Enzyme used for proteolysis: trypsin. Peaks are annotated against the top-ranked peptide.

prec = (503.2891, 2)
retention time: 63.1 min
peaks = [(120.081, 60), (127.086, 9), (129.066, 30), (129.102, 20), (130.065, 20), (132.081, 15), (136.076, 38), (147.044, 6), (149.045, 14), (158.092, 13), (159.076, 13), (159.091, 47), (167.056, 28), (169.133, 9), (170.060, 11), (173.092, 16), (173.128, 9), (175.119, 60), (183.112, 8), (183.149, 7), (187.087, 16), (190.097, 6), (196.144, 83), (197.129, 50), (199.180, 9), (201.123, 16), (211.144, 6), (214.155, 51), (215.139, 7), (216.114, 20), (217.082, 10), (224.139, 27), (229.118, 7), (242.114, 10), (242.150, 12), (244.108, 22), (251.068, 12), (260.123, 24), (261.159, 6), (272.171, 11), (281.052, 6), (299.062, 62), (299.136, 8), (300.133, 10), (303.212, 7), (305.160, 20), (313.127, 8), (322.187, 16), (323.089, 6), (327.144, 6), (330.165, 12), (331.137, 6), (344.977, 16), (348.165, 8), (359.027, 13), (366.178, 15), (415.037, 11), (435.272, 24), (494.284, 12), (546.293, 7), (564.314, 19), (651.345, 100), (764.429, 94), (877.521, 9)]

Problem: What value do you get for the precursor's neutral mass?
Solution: By the relation M = (m/z − 1.00728) × 2, M is 1004.564 Da.

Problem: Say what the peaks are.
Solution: 120.081 = immonium F | 158.092 = y1-NH3 | 175.119 = y1 | 214.155 = a2 | 224.139 = b2-H2O | 242.150 = b2 | 305.160 = y2-NH3 | 322.187 = y2 | 330.165 = int(ISE) | 435.272 = y3 | 494.284 = precursor-H2O²⁺ | 564.314 = y4 | 651.345 = y5 | 764.429 = y6 | 877.521 = y7

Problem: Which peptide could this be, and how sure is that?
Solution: QIISEIFR
Conf.: firm, 99%

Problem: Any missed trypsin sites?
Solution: Missed sites: 0.